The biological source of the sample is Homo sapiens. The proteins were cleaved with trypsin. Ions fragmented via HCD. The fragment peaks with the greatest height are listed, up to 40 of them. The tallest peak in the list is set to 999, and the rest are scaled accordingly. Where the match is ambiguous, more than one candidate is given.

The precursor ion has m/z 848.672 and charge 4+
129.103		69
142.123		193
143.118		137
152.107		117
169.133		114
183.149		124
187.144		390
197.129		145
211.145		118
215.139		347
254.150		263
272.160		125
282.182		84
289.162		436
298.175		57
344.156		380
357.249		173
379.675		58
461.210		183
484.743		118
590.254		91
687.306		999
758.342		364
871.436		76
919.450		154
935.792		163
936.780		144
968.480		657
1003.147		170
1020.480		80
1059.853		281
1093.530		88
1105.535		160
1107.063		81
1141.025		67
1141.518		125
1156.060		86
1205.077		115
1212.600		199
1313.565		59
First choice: LTGISDPVTVKTSGSRFGSWMTDPLAPEGDNR
Probability correct: 90%
Source protein: Noelin (OLFM1, Q99784)
Residues: 230-261
Precursor neutral mass: 3390.659 Da
Peak assignments:
129.103		69 "?"
142.123		193 "?"
143.118		137 "?"
152.107		117 "?"
169.133		114 "?"
183.149		124 "int(PL-CO)"
187.144		390 "a2+"
197.129		145 "b2-H2O+"
211.145		118 "int(PL)"
215.139		347 "b2+"
254.150		263 "b3-H2O+"
272.160		125 "b3+"
282.182		84 "int(PLA)"
289.162		436 "y2+"
298.175		57 "int(PVT)"
344.156		380 "y6++"
357.249		173 "?"
379.675		58 "y7++"
461.210		183 "y4+"
484.743		118 "y9++"
590.254		91 "y5+"
687.306		999 "y6+"
758.342		364 "y7+"
871.436		76 "y8+"
919.450		154 "?"
935.792		163 "y26+++"
936.780		144 "?"
968.480		657 "y9+"
1003.147		170 "y28+++"
1020.480		80 "?"
1059.853		281 "y30+++"
1093.530		88 "y31+++"
1105.535		160 "?"
1107.063		81 "?"
1141.025		67 "y21++"
1141.518		125 "y21++ M+1"
1156.060		86 "?"
1205.077		115 "y22++"
1212.600		199 "b23++"
1313.565		59 "?"